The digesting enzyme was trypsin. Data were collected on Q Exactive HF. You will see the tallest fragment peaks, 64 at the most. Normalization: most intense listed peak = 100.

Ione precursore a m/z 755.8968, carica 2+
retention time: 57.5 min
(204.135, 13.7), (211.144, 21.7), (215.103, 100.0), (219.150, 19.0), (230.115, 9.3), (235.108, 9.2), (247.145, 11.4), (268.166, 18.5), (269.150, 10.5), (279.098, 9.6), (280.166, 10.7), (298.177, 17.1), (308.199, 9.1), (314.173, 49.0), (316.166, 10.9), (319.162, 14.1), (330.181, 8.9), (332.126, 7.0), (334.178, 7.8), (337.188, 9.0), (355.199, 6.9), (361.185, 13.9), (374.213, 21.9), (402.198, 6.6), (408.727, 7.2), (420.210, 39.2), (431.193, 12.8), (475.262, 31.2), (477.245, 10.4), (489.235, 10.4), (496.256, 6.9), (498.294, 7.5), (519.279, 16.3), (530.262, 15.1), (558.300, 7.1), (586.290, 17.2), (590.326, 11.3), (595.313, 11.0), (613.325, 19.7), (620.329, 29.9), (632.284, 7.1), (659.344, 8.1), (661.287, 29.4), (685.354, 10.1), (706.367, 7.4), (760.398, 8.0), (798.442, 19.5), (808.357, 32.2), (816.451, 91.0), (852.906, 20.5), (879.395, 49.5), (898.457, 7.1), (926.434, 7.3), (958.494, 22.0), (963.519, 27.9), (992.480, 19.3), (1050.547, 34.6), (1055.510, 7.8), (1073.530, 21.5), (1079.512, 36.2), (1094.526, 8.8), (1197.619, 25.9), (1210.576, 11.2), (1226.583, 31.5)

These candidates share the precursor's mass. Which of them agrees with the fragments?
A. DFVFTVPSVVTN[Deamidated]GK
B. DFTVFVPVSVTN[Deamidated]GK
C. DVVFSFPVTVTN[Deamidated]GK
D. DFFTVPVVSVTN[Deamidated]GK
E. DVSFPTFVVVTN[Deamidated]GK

Option C: DVVFSFPVTVTN[Deamidated]GK. Matching the b and y ions to the spectrum gives 4 for A, 4 for B, 12 for C, 4 for D and 5 for E.

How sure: 99%
Annotated peaks: 215.103 b2, 816.451 y8, 314.173 b3, 420.210 y4, 1050.547 y10, 620.329 y6, 963.519 y9, 1197.619 y11, 613.325 PVTVTN[Deamidated] internal, 798.442 y8-H2O, 219.150 VF-CO internal, 298.177 PVT internal, 519.279 y5, 530.262 b5-H2O, 319.162 y3, 204.135 y2, 247.145 VF internal, 316.166 VFS-H2O internal, 280.166 PVT-H2O internal, 235.108 FS internal, 334.178 VFS internal, 498.294 PVTVT internal, 408.727 y8²⁺, 402.198 y4-H2O